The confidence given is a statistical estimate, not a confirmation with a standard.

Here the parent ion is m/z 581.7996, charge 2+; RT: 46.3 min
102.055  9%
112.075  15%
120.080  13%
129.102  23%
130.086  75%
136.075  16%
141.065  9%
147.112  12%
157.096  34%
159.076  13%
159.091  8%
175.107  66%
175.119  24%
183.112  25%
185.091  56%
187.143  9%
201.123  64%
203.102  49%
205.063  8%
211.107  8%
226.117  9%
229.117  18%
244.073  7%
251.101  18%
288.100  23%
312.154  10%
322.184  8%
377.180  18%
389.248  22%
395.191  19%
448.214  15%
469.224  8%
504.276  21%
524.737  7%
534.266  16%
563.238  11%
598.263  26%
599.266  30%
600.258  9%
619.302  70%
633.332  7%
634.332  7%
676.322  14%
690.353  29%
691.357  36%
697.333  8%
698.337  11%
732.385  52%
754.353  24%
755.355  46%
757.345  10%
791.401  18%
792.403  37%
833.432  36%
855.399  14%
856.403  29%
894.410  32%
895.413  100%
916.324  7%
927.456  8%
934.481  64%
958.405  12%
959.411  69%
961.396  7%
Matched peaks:
175.119 y1 +R
389.248 y3 +TL
504.276 y4 +D
619.302 y5 +D
732.385 y6 +I
833.432 y7 +T
934.481 y8 +T
229.117 b2 +EV
211.107 b2-H2O
312.154 b3-H2O
102.055 a1
201.123 a2
Putative peptide: EVTTIDDTLR [confident]
Modified residues: none
Error: -2.7 ppm
Protein match: Glutamate 5-kinase (proB, Q9KPT8)
Protein positions: 197-206
Taxon: Vibrio cholerae

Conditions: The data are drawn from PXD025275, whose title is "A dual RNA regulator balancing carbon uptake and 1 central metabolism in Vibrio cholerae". organism=Vibrio cholerae O1 biovar El Tor str. N16961. Digested with trypsin. The spectra come from Q Exactive Plus, and fragmentation was by HCD.